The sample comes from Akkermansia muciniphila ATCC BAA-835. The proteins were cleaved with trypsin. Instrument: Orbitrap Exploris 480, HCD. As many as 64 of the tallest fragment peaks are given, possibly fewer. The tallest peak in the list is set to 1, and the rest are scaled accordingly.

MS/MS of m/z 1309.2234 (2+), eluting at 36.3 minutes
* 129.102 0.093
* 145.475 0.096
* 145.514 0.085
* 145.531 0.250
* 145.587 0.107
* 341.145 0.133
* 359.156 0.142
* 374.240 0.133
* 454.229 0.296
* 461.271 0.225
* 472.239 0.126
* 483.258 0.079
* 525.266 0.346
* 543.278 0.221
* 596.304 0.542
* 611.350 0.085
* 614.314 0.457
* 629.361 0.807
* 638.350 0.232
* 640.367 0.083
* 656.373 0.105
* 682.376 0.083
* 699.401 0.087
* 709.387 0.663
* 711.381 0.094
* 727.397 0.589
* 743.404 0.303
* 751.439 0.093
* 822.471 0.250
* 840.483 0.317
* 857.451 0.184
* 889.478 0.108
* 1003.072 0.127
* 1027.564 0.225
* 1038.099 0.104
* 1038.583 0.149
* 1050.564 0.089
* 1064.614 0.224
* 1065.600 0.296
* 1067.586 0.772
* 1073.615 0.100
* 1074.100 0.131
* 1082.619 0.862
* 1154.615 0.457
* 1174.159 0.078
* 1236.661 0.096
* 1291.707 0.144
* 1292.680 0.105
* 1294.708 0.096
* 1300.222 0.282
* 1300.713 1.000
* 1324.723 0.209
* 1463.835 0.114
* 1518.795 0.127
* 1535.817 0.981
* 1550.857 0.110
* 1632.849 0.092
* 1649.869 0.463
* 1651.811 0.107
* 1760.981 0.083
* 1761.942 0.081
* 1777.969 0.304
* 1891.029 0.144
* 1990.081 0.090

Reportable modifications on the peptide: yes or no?
No modifications to list.

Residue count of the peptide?
Its length is 26 residues.

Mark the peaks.
374.240 y(3) +NLK | 461.271 y(4) +S | 629.361 y(6) +PA | 743.404 y(7) +N | 857.451 y(8) +N | 1067.586 y(10) +PL | 1154.615 y(11) +S | 1324.723 y(13) +GL | 1535.817 y(15) +PN | 1649.869 y(16) +N | 1777.969 y(17) +K | 889.478 y(17)++ | 1891.029 y(18) +I | 359.156 b(4) | 472.239 b(5) +I | 543.278 b(6) +A | 614.314 b(7) +A | 727.397 b(8) +L | 840.483 b(9) +I | 1082.619 b(11) +KN | 1463.835 b(15) | 1550.857 b(16) +S | 1760.981 b(18) +PL | 129.102 y(1)-H2O | 611.350 y(6)-H2O | 1050.564 y(10)-NH3 | 1518.795 y(15)-NH3 | 1632.849 y(16)-NH3 | 341.145 b(4)-H2O | 454.229 b(5)-H2O | 525.266 b(6)-H2O | 596.304 b(7)-H2O | 709.387 b(8)-H2O | 822.471 b(9)-H2O | 1064.614 b(11)-H2O | 1065.600 b(11)-NH3 | 638.350 b(13)-H2O++ | 699.401 a(8) | 1300.222 precursor-H2O++ | 1300.713 precursor-NH3++ | 483.258 int(PASNL)

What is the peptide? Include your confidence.
  EAASIAALIKNPNGLSPLNNPASNLK, very high

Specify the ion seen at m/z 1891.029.
The ion y(18) gives the peak at m/z 1891.029; it corresponds to the last 18 residues (IKNPNGLSPLNNPASNLK), charge 1+.

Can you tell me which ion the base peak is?
The peak at m/z 1300.713 is assigned to precursor-NH3++, which represents the whole peptide after loss of ammonia.

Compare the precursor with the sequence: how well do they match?
Calculation gives m/z 1309.2190, hence an error of +3.3 ppm.

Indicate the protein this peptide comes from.
Glycosyl transferase family 51 (Amuc_2122, B2UPQ3), residues 224 to 249.